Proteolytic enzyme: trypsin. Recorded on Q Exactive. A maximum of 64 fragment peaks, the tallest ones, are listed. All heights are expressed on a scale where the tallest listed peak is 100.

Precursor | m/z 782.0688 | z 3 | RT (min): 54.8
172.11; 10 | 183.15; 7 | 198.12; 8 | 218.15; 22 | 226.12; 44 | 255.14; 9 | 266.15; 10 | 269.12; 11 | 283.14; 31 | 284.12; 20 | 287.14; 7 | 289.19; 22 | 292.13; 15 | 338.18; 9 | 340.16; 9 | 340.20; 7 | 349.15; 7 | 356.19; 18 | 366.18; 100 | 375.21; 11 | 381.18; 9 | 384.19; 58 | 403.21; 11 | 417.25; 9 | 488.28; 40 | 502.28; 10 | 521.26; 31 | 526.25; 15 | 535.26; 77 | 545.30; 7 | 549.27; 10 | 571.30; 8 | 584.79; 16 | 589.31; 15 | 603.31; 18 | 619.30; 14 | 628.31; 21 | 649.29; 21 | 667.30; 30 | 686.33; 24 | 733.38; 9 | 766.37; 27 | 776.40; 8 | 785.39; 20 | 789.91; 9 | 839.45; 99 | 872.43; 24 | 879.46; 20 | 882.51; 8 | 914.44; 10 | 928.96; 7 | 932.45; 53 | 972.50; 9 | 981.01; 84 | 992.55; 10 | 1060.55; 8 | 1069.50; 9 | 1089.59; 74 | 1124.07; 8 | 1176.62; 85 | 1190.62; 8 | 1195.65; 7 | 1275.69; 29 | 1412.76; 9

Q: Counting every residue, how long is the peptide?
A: Residues: 24.

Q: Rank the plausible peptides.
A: PGAGTPGEPPAHVSPLLYDAQAAK
Conf.: very high
Alternative assignments: none

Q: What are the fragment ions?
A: a(3) (198.12) | y(2) (218.15) | b(3) (226.12) | a(4) (255.14) | PPA internal (266.15) | b(4) (283.14) | PGE internal (284.12) | GAGT internal (287.14) | y(3) (289.19) | a(5) (356.19) | b(5)-H2O (366.18) | PGEP internal (381.18) | b(5) (384.19) | PPAH internal (403.21) | y(4) (417.25) | y(5) (488.28) | PPAHV internal (502.28) | b(12)-H2O^2+ (526.25) | b(12)^2+ (535.26) | y(10)^2+ (545.30) | PGEPPA internal (549.27) | b(13)^2+ (584.79) | PPAHVS internal (589.31) | y(6) (603.31) | b(14)-H2O^2+ (619.30) | b(14)^2+ (628.31) | b(8)-H2O (649.29) | b(8) (667.30) | b(16)^2+ (733.38) | y(7) (766.37) | b(17)^2+ (789.91) | y(16)^2+ (839.45) | y(8) (879.46) | b(11)-H2O (914.44) | b(19)^2+ (928.96) | b(11) (932.45) | y(19)-NH3^2+ (972.50) | y(19)^2+ (981.01) | y(9) (992.55) | b(12) (1069.50) | y(10) (1089.59) | y(23)^2+ (1124.07) | y(11) (1176.62) | y(12) (1275.69) | y(13) (1412.76)

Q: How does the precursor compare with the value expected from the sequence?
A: We calculate m/z 782.0692, so the error is -0.6 ppm.

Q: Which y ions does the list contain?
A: y2, y3, y4, y5, y6, y7, y8, y9, y10, y11, y12, y13, y16, y19 and y23.

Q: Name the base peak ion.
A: What appears at m/z 366.18 is b(5)-H2O, namely the first 5 residues (PGAGT), charge 1+ after loss of water.

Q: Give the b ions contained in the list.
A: b3, b4, b5, b8, b11, b12, b13, b14, b16, b17 and b19.